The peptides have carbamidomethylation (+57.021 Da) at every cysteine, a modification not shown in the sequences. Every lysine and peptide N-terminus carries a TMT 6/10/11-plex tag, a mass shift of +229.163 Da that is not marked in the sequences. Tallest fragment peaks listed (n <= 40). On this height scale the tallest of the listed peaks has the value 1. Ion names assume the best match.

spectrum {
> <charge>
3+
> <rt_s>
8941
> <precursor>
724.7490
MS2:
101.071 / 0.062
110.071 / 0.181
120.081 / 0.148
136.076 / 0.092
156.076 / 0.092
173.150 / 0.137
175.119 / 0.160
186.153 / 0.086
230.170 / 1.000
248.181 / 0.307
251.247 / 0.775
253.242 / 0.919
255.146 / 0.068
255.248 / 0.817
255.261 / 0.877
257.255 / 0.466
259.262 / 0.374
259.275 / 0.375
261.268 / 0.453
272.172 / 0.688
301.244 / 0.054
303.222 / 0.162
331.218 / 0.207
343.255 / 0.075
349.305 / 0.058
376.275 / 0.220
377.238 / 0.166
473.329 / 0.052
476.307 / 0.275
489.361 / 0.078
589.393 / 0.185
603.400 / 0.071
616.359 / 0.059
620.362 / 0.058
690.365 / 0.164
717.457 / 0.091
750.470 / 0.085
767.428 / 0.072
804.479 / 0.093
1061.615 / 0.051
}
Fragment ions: 120.081 is F immonium | 230.170 is cleaved tag | 303.222 is a1 | 331.218 is b1 | 376.275 is y1 | 489.361 is y2 | 603.400 is y3 | 690.365 is b4 | 750.470 is y4 | 1061.615 is y7-64
Proposed peptides:
1) TPFDKM[+15.9949]EVFNIK, probability 0.90
Mods: oxidation on M6; Chemical formula: C92[13C]12H165N18[15N]3O26S; Theoretical neutral mass: 2171.2269 Da; Matched intensity: 21%; Bond coverage: 6 of 11; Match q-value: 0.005

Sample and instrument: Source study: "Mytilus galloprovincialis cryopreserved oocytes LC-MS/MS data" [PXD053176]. organism=Mytilus galloprovincialis. Sample conditions: material: oocytes; multiplexed conditions: seawater control, DMSO 1.5 M, ethylene glycol 1.5 M, each cryoprotectant with flash freezing or monitored slow freezing; fraction: 8. Digestion: trypsin. Data acquired on LTQ Orbitrap Elite.